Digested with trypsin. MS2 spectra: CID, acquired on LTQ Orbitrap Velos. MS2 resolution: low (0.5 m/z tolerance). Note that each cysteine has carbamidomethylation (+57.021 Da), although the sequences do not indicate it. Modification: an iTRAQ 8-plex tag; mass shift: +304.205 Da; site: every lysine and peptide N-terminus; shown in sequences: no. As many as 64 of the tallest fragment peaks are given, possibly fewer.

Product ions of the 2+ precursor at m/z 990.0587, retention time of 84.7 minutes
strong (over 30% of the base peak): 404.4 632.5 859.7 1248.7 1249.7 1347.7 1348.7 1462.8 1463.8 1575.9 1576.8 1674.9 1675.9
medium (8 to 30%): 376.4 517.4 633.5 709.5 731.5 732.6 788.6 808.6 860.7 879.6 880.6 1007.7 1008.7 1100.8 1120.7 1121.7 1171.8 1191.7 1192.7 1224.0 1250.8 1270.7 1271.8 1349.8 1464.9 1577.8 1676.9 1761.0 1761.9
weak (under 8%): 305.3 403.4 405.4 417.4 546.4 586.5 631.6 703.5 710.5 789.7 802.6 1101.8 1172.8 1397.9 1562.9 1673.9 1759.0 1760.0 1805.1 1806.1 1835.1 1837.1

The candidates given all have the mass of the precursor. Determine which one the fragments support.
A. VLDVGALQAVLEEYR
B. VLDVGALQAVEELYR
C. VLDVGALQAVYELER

Final answer: C, VLDVGALQAVYELER.

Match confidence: firm
Ion assignments:
y3 +LER 417.4
y4 +E 546.4
y5 +Y 709.5
y6 +V 808.6
y7 +A 879.6
y8 +Q 1007.7
y9 +L 1120.7
y10 +A 1191.7
y11 +G 1248.7
y12 +V 1347.7
y13 +D 1462.8
y14 +L 1575.9
b1 +V 404.4
b2 +L 517.4
b3 +D 632.5
b4 +V 731.5
b5 +G 788.6
b6 +A 859.7
b8 +LQ 1100.8
b9 +A 1171.8
b10 +V 1270.7
b12 +YE 1562.9
b14 +LE 1805.1
a1 376.4
a4 703.5
b1 13C 405.4
b3 13C 633.5
y5 13C 710.5
b4 13C 732.6
b5 13C 789.7
b6 13C 860.7
y7 13C 880.6
y8 13C 1008.7
b8 13C 1101.8
y9 13C 1121.7
b9 13C 1172.8
y10 13C 1192.7
y11 13C 1249.7
b10 13C 1271.8
y12 13C 1348.7
y13 13C 1463.8
y14 13C 1576.8
b14 13C 1806.1